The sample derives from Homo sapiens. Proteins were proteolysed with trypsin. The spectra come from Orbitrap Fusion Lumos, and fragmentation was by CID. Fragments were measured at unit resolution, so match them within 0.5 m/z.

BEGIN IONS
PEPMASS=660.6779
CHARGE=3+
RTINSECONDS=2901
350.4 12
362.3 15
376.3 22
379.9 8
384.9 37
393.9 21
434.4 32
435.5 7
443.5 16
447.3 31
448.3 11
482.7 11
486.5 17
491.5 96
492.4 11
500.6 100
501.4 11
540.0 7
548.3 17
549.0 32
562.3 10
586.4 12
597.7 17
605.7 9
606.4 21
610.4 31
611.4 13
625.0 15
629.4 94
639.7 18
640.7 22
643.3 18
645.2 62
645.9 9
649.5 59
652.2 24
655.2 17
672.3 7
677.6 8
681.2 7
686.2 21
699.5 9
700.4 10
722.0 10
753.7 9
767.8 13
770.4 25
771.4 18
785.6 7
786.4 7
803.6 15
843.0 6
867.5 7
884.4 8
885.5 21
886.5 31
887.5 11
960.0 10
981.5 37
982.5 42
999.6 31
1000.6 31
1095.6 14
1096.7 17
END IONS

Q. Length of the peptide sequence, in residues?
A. Its length is 13 residues.

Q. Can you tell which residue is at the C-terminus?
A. K (lysine).

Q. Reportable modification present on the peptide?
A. Yes, specifically a TMT 6/10/11-plex tag on the N-terminus, carbamidomethylation on C10 and a TMT 6/10/11-plex tag on K13.

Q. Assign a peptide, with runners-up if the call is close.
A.
* (+229.16)-FANHSVNPNC(+57.02)YAK(+229.16), almost certain

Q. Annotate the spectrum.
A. 350.4 = b4^2+, 376.3 = y1, 393.9 = b5^2+, 434.4 = b6-H2O^2+, 443.5 = b6^2+, 447.3 = y2, 491.5 = y6^2+, 500.6 = b7^2+, 548.3 = y7^2+, 549.0 = b8^2+, 562.3 = b3, 610.4 = y3, 611.4 = y3 isotope, 686.2 = b10^2+, 699.5 = b4, 770.4 = y4, 786.4 = b5, 884.4 = y5, 885.5 = b6, 981.5 = y6, 999.6 = b7, 1095.6 = y7, 1096.7 = b8

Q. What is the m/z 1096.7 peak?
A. At m/z 1096.7 the ion is b8, which denotes the first 8 residues (FANHSVNP), charge 1+.

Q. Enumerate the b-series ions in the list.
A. b3, b4, b5, b6, b7, b8 and b10.

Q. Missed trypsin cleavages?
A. No site was missed.

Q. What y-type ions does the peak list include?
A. y1, y2, y3, y4, y5, y6 and y7.